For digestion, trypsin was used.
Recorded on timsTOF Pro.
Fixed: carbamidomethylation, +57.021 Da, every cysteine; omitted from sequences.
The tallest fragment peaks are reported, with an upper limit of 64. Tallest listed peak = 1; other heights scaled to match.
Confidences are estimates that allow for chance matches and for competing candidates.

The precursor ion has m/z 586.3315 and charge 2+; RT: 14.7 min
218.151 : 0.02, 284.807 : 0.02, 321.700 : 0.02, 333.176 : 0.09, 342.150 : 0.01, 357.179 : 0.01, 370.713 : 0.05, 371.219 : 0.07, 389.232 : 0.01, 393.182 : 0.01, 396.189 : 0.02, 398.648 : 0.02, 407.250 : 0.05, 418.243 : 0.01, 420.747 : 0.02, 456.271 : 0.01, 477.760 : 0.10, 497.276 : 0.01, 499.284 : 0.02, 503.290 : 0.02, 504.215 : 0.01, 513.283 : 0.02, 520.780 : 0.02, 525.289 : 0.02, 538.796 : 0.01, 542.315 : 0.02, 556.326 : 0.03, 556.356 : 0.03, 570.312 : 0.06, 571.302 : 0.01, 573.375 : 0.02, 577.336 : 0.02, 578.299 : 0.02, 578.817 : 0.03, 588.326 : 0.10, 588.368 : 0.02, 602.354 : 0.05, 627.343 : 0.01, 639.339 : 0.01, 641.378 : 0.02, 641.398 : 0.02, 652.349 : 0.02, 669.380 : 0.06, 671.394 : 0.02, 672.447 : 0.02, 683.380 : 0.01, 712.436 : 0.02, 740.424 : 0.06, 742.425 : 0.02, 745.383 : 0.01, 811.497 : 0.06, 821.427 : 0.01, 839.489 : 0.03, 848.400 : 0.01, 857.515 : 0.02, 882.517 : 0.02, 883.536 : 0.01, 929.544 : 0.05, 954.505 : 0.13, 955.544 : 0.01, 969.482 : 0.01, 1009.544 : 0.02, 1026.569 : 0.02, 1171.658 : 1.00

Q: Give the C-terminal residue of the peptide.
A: That is lysine (K).

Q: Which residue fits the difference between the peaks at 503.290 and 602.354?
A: For a gap of 99.064, the match is valine (V), with residue mass 99.068.

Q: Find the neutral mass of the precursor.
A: First m/z − 1.00728, then × 2: 1170.648 Da.

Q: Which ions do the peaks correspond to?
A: y2 218.151, y3 333.176, b6++ 370.713, b3 407.250, b8++ 477.760, y9-H2O++ 499.284, y5 503.290, b9++ 513.283, a4 542.315, b4 570.312, precursor-H2O++ 577.336, y6 602.354, b5-NH3 652.349, b5 669.380, b6 740.424, a7 811.497, b7 839.489, b8 954.505, precursor 1171.658

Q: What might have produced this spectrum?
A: RLHYVAVDAK
Probability: 99%

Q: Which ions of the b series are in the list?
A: b3, b4, b5, b6, b7, b8 and b9.

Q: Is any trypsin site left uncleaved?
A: Total missed: 1 (after R1).

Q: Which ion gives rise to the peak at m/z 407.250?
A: That peak, m/z 407.250, is b3: the first 3 residues (RLH), charge 1+.

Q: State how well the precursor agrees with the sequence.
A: The calculated m/z equals 586.3327; accordingly, the error equals -2.1 ppm.